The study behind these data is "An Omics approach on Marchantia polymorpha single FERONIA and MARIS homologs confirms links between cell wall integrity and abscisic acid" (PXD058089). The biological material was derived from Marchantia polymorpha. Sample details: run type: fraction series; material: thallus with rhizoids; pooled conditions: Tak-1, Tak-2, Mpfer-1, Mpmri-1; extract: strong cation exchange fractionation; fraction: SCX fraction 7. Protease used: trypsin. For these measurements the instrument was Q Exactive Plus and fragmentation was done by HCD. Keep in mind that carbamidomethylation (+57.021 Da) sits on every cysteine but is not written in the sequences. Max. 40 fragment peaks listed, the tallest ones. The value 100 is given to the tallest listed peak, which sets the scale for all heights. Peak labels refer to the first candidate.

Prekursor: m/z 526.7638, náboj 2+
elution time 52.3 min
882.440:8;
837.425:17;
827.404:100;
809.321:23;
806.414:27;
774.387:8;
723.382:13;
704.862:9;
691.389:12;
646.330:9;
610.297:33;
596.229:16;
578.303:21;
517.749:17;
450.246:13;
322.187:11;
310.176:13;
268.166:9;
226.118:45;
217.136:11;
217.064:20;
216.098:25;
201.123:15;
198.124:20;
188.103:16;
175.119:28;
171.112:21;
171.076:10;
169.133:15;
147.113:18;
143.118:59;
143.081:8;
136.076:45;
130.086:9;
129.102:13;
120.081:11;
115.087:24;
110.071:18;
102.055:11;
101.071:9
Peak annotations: 136.08 = imm(Y) | 610.30 = y5 | 216.10 = b2 | 147.11 = y1 | 837.43 = y7 | 188.10 = a2 | 310.18 = y2 | 723.38 = y6 | 129.10 = y1-H2O | 130.09 = y1-NH3
Call: NTNIGGWYK
How sure: 0.99
Calculated mass: 1051.5087 Da | Precursor mass error: +4.1 ppm | Matched intensity: 25% | Bond coverage: 5 of 8 | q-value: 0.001 | Organism: Marchantia polymorpha | Precursor neutral mass: 1051.513 Da | Order not fixed by the main ion series: N1-T2, G5-W7